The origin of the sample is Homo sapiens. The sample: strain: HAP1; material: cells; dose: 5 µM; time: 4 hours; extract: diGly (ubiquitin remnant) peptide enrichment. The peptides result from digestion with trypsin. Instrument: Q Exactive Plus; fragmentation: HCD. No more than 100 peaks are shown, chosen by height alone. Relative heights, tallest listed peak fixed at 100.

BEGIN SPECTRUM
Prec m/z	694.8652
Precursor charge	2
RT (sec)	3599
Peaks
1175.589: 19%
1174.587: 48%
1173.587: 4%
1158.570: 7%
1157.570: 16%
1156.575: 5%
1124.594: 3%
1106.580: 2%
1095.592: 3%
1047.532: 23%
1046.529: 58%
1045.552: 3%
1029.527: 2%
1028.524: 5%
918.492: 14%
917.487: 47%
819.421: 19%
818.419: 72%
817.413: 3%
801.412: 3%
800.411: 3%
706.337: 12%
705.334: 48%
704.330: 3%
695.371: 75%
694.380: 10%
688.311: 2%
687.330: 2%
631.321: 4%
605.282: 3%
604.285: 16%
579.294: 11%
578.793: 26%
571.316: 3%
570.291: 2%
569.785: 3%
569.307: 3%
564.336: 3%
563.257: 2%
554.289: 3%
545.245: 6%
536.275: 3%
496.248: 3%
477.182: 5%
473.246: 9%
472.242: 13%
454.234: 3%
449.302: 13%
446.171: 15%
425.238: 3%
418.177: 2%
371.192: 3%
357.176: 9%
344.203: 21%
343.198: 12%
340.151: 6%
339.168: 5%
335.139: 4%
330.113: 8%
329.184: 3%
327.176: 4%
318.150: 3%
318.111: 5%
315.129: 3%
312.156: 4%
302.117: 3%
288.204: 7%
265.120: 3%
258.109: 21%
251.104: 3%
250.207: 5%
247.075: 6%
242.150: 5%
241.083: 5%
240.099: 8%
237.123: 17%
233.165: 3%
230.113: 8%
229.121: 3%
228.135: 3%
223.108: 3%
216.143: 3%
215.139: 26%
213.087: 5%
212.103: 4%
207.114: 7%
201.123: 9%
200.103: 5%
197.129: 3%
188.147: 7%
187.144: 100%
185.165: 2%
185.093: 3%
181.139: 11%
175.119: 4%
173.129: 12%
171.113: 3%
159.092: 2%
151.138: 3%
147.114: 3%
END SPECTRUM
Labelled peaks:
- y1, 181.139
- a2, 187.144
- a2 isotope, 188.147
- b2-H2O, 197.129
- EV-CO internal, 201.123
- b2, 215.139
- b2 isotope, 216.143
- EV internal, 229.121
- QE-CO internal, 230.113
- QE-H2O internal, 240.099
- LQ internal, 242.150
- QE internal, 258.109
- y2-NH3, 327.176
- QEV-H2O internal, 339.168
- b3, 343.198
- y2, 344.203
- QEV internal, 357.176
- LQE internal, 371.192
- b4-H2O, 454.234
- b4, 472.242
- y9-H2O++, 578.793
- y9-H2O++ isotope, 579.294
- y4, 604.285
- y5-H2O, 687.330
- y5-NH3, 688.311
- y5, 705.334
- y5 isotope, 706.337
- y6-H2O, 800.411
- y6-H2O isotope, 801.412
- y6, 818.419
- y6 isotope, 819.421
- y7, 917.487
- y7 isotope, 918.492
- y8-H2O, 1028.524
- y8-H2O isotope, 1029.527
- y8, 1046.529
- y8 isotope, 1047.532
- y9-H2O, 1156.575
- y9-NH3, 1157.570
- y9-NH3 isotope, 1158.570
- y9, 1174.587
- y9 isotope, 1175.589
Suggested sequence: TLQEVLTMEYR[Label:13C(6)]
ID confidence: 99%
Calculated mass: 1387.7113 Da
Precursor error: +3.3 ppm
Explained intensity: 68%
Protein match: 3-hydroxyisobutyryl-CoA hydrolase, mitochondrial (HIBCH, Q6NVY1)
Taxon: Homo sapiens
Precursor neutral mass: 1387.716 Da
Order not shown by the fragments: T1-L2, M8-E9